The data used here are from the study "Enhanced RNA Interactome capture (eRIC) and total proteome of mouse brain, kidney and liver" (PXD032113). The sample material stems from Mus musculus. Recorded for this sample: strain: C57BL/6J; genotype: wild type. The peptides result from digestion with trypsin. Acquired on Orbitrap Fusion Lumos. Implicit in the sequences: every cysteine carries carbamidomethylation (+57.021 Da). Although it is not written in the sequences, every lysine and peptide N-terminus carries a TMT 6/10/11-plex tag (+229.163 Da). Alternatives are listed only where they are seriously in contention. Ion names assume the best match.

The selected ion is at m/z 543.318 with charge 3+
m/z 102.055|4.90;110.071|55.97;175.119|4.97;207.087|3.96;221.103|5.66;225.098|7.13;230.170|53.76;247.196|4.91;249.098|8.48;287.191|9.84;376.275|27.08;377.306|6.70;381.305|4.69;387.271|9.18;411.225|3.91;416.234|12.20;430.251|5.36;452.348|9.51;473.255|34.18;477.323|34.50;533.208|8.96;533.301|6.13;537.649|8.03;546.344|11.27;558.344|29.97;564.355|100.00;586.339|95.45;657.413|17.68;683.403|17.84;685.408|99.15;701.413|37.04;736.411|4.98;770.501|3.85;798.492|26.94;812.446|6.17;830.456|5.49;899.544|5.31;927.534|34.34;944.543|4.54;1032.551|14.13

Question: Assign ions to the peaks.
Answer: E immonium 102.055, H immonium 110.071, internal HS-H2O 207.087, internal HS 225.098, tag ion 230.170, b1 287.191, y1 376.275, b2 416.234, b3 473.255, y2 477.323, y3-H2O 546.344, a4 558.344, y3 564.355, b4 586.339, a5 657.413, y4-H2O 683.403, b5 685.408, y4 701.413, a6 770.501, b6 798.492, y5-H2O 812.446, y5 830.456, a7 899.544, b7 927.534

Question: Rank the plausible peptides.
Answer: GEGLVLEHSTK - firm, 99%

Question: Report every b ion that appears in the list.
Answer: b1, b2, b3, b4, b5, b6 and b7.

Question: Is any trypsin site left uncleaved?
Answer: No, none.

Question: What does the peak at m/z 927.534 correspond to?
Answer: m/z 927.534 = b7; the first 7 residues (GEGLVLE), charge 1+.